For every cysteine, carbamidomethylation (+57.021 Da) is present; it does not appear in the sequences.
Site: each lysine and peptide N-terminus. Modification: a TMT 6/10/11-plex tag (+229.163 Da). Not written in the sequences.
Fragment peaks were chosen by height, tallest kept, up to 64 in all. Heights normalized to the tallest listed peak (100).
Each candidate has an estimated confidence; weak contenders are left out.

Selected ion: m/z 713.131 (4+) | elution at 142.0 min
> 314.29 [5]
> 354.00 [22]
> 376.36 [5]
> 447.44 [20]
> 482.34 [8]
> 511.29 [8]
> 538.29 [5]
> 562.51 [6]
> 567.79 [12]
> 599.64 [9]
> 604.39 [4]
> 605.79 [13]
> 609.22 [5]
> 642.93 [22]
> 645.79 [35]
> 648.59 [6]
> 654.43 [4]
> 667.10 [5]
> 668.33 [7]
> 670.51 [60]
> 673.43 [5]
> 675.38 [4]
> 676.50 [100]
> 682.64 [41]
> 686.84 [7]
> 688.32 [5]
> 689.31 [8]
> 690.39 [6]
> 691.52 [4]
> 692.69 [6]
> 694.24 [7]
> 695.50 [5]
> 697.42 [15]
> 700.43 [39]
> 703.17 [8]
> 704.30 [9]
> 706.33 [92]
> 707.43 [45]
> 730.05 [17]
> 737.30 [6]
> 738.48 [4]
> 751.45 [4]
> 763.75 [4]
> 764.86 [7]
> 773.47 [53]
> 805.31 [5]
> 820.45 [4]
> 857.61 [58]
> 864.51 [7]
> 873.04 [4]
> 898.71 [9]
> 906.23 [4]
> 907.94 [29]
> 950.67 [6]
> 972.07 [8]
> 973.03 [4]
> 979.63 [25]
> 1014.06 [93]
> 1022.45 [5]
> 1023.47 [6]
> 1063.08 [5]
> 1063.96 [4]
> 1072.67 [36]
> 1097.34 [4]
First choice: VN[Deamidated]VTVDYIRPASPATETVPAFSER
Chance of being right: 0.80
Also possible: none found
Assigned peaks:
354.00  y(6)²⁺
538.29  y(4)
567.79  b(8)²⁺
609.22  y(5)
645.79  b(9)²⁺
689.31  y(6)-NH3
706.33  y(6)
707.43  y(6) iso1
730.05  b(11)²⁺
773.47  b(12)²⁺
805.31  y(7)
857.61  b(14)²⁺
907.94  b(15)²⁺
1014.06  b(17)-H2O²⁺
1072.67  b(18)²⁺

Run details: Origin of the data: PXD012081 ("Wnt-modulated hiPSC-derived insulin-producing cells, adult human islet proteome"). Origin (species): Homo sapiens. Experimental condition: run type: fraction series; material: hiPSC-derived pancreatic endocrine cells and adult pancreatic islets (mixed in TMT pool); extract: basic pH reversed-phase peptide fraction. Enzyme used for proteolysis: trypsin. Instrument: Orbitrap Fusion (fragmentation by CID). Low-resolution MS/MS; allow 0.5 m/z on fragment masses.